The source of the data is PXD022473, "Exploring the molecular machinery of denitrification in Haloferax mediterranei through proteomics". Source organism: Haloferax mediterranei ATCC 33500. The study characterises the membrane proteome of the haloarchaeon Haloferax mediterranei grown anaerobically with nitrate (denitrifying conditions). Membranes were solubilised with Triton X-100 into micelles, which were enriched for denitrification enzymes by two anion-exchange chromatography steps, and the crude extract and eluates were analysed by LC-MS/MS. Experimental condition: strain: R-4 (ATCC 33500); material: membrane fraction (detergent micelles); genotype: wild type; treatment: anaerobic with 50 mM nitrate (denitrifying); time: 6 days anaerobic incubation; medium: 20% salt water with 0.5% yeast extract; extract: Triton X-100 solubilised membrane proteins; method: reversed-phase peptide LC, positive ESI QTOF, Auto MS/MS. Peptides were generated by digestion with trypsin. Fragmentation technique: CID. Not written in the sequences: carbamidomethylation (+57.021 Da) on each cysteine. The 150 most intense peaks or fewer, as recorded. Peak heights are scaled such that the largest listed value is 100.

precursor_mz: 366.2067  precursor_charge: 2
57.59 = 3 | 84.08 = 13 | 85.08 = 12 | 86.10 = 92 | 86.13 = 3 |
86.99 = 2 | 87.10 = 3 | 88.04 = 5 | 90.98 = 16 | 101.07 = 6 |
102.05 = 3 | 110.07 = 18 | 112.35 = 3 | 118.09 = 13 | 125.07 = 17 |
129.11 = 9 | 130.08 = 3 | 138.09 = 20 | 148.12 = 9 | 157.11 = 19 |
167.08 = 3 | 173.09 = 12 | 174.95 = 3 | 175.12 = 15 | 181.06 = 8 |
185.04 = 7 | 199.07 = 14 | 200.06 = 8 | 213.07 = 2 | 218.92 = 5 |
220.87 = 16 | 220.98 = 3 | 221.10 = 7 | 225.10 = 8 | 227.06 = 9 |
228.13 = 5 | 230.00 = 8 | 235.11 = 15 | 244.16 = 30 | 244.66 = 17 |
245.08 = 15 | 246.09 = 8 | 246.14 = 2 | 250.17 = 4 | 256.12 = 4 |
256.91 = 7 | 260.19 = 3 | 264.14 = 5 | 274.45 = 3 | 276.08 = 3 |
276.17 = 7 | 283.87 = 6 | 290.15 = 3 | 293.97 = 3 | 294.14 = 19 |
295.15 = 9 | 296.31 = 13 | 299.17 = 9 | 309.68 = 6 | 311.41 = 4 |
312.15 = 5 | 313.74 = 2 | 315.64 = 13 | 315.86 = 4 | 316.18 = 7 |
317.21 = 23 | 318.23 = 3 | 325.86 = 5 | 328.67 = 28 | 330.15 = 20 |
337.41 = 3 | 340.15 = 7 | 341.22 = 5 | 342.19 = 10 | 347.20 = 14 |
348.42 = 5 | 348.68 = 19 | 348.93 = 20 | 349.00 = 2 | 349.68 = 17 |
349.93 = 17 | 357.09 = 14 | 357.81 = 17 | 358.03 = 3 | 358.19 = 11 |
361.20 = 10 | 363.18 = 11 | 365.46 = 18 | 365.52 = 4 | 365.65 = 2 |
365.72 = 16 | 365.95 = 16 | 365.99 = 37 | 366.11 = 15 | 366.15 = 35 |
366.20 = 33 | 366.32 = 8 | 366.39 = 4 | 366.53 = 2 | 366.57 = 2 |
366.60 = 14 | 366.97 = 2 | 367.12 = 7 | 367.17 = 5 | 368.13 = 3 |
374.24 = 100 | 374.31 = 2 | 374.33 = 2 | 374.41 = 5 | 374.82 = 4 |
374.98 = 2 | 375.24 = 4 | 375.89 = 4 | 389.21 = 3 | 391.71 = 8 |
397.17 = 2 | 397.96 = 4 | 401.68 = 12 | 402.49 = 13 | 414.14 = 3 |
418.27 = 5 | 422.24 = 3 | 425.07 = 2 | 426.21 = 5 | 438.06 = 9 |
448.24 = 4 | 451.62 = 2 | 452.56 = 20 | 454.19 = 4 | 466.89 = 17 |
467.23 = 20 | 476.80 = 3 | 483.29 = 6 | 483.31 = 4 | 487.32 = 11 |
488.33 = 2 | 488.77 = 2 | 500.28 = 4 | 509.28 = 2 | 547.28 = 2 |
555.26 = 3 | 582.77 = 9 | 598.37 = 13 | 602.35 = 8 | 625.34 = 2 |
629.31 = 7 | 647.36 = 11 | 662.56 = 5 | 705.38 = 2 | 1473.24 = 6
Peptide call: EDLGGLK [medium, 80%]; else something unlisted [very low, 20%]
Peaks accounted for: 84.08 imm(K-NH3); 86.10 imm(L/I); 88.04 imm(D); 102.05 a1; 130.08 y1-NH3; 227.06 b2-H2O; 228.13 int LGG; 244.16 y5 2+; 244.66 y5 2+ isotope; 245.08 b2; 260.19 y2; 317.21 y3; 340.15 b3-H2O; 341.22 int LGGL; 366.20 prec 2+; 374.24 y4; 397.17 b4-H2O; 454.19 b5-H2O; 487.32 y5; 602.35 y6